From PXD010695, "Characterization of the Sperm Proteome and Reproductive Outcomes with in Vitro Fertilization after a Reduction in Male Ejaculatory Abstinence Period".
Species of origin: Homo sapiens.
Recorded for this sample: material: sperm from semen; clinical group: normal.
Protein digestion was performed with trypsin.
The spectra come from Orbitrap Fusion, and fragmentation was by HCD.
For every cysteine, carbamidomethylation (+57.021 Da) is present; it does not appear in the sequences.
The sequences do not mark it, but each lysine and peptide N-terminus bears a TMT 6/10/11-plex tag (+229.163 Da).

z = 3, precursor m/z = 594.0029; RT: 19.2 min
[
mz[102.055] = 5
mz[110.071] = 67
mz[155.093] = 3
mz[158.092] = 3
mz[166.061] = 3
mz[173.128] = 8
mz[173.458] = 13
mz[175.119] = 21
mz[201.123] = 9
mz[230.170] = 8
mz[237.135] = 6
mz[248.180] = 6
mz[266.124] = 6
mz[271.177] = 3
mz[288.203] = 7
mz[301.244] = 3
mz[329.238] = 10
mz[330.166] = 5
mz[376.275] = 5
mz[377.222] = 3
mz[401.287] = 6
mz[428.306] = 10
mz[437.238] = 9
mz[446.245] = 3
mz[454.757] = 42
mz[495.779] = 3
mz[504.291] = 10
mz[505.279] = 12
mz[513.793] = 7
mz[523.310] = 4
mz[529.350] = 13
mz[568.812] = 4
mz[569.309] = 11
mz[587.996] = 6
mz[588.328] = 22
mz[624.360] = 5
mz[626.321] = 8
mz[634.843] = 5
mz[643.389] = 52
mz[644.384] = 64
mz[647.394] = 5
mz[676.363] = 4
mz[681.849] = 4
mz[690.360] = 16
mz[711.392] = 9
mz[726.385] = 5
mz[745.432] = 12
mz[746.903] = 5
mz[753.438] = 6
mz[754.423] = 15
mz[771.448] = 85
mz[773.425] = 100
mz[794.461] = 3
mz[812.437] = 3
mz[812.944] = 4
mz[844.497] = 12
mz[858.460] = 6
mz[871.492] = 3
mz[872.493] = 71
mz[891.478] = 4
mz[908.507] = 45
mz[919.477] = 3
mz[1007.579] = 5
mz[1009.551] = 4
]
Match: VVTDEVHQNQILR, high
PTMs: only the fixed ones
Chemical formula: C74[13C]4H131N22[15N]O24
Theoretical neutral mass: 1778.9842 Da
Precursor mass error: +1.5 ppm
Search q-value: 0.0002
Protein: Protein CFAP144P1 (CFAP144P1, Q6ZVS7)
Protein positions: 9-21
Species: Homo sapiens
Order not shown by the fragments: N9-Q10
Labelled peaks: 175.119 [y1], 288.203 [y2], 401.287 [y3], 643.389 [y5], 771.448 [y6], 908.507 [y7], 454.757 [y7++], 1007.579 [y8], 504.291 [y8++], 568.812 [y9++], 726.385 [y12++], 329.238 [b1], 428.306 [b2], 529.350 [b3], 644.384 [b4], 773.425 [b5], 872.493 [b6], 1009.551 [b7], 505.279 [b7++], 569.309 [b8++], 690.360 [b10++], 746.903 [b11++], 158.092 [y1-NH3], 271.177 [y2-NH3], 754.423 [y6-NH3], 891.478 [y7-NH3], 446.245 [y7-NH3++], 495.779 [y8-NH3++], 681.849 [b10-NH3++], 301.244 [a1], 745.432 [a5], 844.497 [a6], 587.996 [precursor-H2O+++], 588.328 [precursor-NH3+++], 173.128 [int VT-CO], 201.123 [int VT], 237.135 [int VH], 266.124 [int HQ], 102.055 [imm(E)], 110.071 [imm(H)], 230.170 [cleaved tag]